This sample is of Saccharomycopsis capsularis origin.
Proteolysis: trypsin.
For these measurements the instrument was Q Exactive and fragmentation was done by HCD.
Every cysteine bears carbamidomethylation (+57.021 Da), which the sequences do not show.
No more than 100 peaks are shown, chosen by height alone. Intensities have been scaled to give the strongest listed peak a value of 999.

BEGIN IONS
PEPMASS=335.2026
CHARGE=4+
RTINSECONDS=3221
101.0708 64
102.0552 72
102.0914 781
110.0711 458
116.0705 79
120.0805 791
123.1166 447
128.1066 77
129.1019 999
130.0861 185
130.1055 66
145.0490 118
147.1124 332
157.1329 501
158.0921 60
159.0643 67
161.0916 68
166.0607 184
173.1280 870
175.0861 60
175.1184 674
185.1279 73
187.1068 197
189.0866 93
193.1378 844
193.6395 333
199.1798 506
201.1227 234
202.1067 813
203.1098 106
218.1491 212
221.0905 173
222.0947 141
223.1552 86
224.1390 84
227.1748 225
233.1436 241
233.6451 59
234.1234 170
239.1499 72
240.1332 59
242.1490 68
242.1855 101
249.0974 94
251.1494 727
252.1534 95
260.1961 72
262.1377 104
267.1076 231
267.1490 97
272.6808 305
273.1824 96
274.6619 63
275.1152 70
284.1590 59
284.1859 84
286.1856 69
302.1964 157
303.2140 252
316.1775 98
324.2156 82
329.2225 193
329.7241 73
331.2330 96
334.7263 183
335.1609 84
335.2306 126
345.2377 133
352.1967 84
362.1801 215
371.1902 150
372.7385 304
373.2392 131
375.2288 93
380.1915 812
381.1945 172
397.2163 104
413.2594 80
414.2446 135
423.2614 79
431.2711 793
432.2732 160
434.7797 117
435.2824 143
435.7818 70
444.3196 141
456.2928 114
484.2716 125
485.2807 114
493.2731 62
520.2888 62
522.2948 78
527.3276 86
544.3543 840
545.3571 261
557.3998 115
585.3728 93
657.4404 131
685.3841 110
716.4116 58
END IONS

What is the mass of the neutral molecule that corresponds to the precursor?
A neutral mass of 1336.781 Da follows from (m/z − 1.00728) × 4.

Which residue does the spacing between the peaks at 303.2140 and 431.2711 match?
Observed 128.0571, residue mass 128.0586, matched to glutamine (Q).

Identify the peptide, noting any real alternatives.
IHELTSLIQKR
Confidence: very strong, 99%

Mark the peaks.
y1 175.1184 | y2 303.2140 | y3 431.2711 | y4 544.3543 | y4++ 272.6808 | y5 657.4404 | y5++ 329.2225 | y6++ 372.7385 | y7++ 423.2614 | b2 251.1494 | b3 380.1915 | b4 493.2731 | y1-NH3 158.0921 | y2-NH3 286.1856 | y3-H2O 413.2594 | y3-NH3 414.2446 | y4-NH3 527.3276 | b3-H2O 362.1801 | a2 223.1552 | a3 352.1967 | imm. Q 101.0708 | imm. E 102.0552 | imm. H 110.0711 | b2 isotope 252.1534 | y4++ isotope 273.1824 | y5++ isotope 329.7241 | y6++ isotope 373.2392 | b3 isotope 381.1945 | y3 isotope 432.2732 | y4 isotope 545.3571

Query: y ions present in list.
y1, y2, y3, y4, y5, y6 and y7.

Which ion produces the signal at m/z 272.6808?
The annotation at m/z 272.6808 is y4++, which stands for the last 4 residues (IQKR), charge 2+.

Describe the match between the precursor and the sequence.
Calculated m/z: 335.2029; error: -1.0 ppm.

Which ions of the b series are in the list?
b2, b3 and b4.